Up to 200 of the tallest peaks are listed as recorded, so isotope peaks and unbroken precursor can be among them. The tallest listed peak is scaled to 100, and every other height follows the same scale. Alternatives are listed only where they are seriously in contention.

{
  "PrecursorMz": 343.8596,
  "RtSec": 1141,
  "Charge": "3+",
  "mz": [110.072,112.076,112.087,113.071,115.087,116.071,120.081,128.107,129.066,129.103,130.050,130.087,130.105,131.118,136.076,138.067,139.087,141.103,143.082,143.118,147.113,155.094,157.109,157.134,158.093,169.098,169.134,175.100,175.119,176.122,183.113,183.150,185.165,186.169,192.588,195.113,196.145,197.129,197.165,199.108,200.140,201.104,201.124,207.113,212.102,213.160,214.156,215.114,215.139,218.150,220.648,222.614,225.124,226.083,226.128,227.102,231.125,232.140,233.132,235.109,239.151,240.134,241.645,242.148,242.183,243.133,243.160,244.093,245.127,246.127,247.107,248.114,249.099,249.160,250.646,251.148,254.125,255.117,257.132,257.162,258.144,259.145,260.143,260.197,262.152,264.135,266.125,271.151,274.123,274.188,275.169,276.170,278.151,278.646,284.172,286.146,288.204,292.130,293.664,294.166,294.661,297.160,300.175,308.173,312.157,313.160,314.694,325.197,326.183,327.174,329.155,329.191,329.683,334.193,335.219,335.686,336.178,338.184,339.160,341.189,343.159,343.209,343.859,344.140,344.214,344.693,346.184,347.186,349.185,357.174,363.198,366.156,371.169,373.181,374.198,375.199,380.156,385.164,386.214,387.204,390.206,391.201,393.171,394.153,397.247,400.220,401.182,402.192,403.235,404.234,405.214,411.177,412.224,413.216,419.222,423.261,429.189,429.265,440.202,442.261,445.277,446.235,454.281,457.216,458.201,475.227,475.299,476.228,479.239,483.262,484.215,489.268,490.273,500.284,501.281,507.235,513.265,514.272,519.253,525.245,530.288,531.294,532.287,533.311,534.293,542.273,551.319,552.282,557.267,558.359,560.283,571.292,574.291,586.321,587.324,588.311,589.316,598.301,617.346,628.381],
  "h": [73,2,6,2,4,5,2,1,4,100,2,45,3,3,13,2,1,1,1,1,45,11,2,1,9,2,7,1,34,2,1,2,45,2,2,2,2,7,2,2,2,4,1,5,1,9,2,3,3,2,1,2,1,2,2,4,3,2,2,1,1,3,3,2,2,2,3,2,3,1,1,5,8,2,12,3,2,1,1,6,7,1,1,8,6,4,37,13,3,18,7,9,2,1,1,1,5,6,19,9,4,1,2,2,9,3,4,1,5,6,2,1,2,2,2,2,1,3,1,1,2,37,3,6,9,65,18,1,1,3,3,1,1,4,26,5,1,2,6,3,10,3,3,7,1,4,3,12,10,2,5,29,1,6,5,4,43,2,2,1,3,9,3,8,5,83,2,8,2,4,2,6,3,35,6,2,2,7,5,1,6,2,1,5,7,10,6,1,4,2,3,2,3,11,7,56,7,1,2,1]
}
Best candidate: RNMKPEVR (confidence 99%)
PTMs: none
Calculated mass: 1028.5549 Da
Precursor error: +2.0 ppm
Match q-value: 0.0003
Protein's organism: Bombyx mori
Order not fixed by the main ion series: R1-N2
Annotated peaks:
- 112.087: imm. R-NH3
- 157.109: y1-H2O
- 158.093: y1-NH3
- 175.119: y1
- 176.122: y1 isotope
- 243.160: a2
- 250.646: y4^2+
- 251.148: y4^2+ isotope
- 254.125: b2-NH3
- 257.132: b4-NH3^2+
- 257.162: y2-NH3
- 271.151: b2
- 274.188: y2
- 314.694: y5^2+
- 338.184: prec-NH3^3+
- 343.859: prec^3+
- 374.198: a3
- 375.199: a3 isotope
- 385.164: b3-NH3
- 402.192: b3
- 403.235: y3
- 419.222: b7-H2O^2+
- 483.262: y4-NH3
- 500.284: y4
- 513.265: b4-NH3
- 530.288: b4
- 531.294: b4 isotope
- 628.381: y5

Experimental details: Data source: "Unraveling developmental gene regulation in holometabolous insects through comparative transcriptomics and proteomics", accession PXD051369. Material from Bombyx mori was analysed. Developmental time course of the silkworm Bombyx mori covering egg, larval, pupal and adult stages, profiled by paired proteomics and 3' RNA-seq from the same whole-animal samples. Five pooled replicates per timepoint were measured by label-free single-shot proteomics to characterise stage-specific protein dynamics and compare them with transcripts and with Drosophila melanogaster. Protein cleavage by trypsin. Setup: Orbitrap Exploris 480, HCD.